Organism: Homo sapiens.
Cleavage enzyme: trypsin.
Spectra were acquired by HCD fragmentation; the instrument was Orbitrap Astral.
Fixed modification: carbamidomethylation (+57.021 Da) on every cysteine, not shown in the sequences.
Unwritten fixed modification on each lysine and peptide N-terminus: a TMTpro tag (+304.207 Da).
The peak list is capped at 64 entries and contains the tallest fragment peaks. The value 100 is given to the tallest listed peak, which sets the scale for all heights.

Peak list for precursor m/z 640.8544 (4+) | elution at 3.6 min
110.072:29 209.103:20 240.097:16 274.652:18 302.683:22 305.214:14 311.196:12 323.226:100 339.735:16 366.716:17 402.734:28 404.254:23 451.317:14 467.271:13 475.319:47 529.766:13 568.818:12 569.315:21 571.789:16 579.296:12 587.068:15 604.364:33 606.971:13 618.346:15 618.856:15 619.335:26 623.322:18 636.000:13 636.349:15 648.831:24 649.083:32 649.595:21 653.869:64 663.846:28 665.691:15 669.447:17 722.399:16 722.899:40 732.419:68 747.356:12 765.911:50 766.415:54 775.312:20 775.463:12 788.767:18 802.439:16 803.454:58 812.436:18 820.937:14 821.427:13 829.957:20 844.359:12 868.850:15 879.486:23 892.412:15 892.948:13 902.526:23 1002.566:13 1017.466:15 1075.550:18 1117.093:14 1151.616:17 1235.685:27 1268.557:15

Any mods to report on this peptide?
No, none.

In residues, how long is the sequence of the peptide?
Peptide length = 18 residues.

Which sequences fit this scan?
GIEQAVQSHAVAEEEARK (prob. 99%)

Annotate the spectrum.
m/z 110.072: imm(H)
m/z 209.103: internal-HA
m/z 305.214: whole tag
m/z 339.735: y3^2
m/z 404.254: y4^2
m/z 451.317: y1
m/z 475.319: b2
m/z 568.818: y7^2
m/z 604.364: b3
m/z 618.346: y8^2
m/z 619.335: b9-17^2
m/z 636.349: precursor-18^4
m/z 653.869: y9^2
m/z 722.399: y10^2
m/z 732.419: b4
m/z 765.911: y11^2
m/z 766.415: y11^2 M+1
m/z 775.463: a5
m/z 803.454: b5
m/z 820.937: y12-18^2
m/z 821.427: y12-17^2
m/z 829.957: y12^2
m/z 879.486: y13^2
m/z 902.526: b6
m/z 1235.685: y8

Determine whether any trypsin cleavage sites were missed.
Missed cleavage count: 1; located after R17.